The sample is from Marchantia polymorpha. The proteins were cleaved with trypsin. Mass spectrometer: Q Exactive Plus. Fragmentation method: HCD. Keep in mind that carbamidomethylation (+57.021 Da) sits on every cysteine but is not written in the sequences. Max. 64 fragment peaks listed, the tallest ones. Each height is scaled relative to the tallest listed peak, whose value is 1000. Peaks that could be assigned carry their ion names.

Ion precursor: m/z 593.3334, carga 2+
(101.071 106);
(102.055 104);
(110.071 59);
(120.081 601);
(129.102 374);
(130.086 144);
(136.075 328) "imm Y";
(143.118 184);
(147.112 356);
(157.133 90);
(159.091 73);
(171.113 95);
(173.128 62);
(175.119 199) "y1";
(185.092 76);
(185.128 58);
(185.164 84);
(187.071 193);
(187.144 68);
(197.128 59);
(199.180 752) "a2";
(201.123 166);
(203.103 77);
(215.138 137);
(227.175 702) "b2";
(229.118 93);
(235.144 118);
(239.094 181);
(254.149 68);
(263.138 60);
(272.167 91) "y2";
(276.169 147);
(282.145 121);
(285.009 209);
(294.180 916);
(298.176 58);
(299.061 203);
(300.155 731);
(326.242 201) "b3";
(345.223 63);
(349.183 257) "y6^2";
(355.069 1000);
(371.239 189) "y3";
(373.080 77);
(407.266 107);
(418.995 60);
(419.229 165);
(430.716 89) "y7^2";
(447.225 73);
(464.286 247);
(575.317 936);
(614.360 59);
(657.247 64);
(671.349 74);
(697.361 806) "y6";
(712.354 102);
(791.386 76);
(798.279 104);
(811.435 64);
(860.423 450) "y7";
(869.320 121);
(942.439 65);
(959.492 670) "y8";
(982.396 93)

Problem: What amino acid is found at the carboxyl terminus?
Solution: Arginine, written R.

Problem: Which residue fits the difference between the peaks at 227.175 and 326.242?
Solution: They sit 99.067 apart, and that matches valine (V) (residue mass 99.068).

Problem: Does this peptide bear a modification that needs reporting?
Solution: No reportable modification.

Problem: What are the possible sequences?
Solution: LIVYPNDVPR
Match confidence: very high

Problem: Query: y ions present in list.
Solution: y1, y2, y3, y6, y7 and y8.

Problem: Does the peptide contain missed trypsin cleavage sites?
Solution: Count: 0.

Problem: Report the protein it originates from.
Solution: Protein kinase domain-containing protein (AXG93_406s1640, A0A176VEG7), residues 296 to 305 (not unique: other genes encoding it, 1).